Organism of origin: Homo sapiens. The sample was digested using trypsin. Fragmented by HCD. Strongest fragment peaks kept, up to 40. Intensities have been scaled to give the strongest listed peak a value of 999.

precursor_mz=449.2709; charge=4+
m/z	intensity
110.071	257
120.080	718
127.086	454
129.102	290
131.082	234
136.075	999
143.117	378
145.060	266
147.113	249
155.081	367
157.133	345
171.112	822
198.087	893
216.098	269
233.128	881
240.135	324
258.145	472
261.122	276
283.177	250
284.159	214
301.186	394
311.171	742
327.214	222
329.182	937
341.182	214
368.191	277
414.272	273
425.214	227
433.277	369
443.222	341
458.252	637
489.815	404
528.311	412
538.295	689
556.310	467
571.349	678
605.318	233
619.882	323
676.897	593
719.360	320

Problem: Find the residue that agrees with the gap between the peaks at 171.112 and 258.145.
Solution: A residue mass of 87.032, that of serine (S), matches the observed gap of 87.033.

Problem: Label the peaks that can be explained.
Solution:
147.113 → y1 +K
433.277 → y7++
489.815 → y8++ +L
571.349 → y9++ +Y
619.882 → y10++ +P
676.897 → y12++ +GG
171.112 → b2 +LG
258.145 → b3 +S
329.182 → b4 +A
556.310 → b7 +LGG
129.102 → y1-H2O
240.135 → b3-H2O
311.171 → b4-H2O
538.295 → b7-H2O
143.117 → a2
301.186 → a4
528.311 → a7
127.086 → internal GP-CO
145.060 → internal GS
155.081 → internal GP
198.087 → internal GSA-H2O
216.098 → internal GSA
233.128 → internal PY-CO
261.122 → internal PY
110.071 → imm(H)
136.075 → imm(Y)

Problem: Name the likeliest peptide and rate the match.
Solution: {"LGSALGGPYLGVHLRRK": "99%"}